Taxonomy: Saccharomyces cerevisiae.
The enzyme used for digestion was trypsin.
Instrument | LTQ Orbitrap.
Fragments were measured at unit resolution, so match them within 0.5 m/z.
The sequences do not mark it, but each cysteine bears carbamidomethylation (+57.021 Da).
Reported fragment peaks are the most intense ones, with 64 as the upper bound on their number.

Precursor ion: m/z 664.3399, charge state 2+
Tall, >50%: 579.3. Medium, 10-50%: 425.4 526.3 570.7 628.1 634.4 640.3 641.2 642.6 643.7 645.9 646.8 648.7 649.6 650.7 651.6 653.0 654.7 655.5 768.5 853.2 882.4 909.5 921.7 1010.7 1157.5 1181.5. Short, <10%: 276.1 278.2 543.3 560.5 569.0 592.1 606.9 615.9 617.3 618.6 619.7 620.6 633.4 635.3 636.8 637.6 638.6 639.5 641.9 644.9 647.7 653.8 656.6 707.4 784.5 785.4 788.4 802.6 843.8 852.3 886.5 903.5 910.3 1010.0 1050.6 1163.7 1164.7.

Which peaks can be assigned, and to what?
{"579.3": "y9 2+", "882.4": "y7", "526.3": "y4", "1181.5": "b10", "768.5": "y6", "1157.5": "y9", "1010.7": "y8", "425.4": "y3", "802.6": "b7", "785.4": "b7-NH3", "543.3": "b5-NH3", "784.5": "b7-H2O", "1163.7": "b10-H2O", "903.5": "b8", "1050.6": "b9", "560.5": "b5", "886.5": "b8-NH3", "278.2": "y2"}

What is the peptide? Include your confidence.
GIFQNIETFMK
Posterior probability: 0.99

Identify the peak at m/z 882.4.
Peak m/z 882.4 -> y7: the last 7 residues (NIETFMK), charge 1+.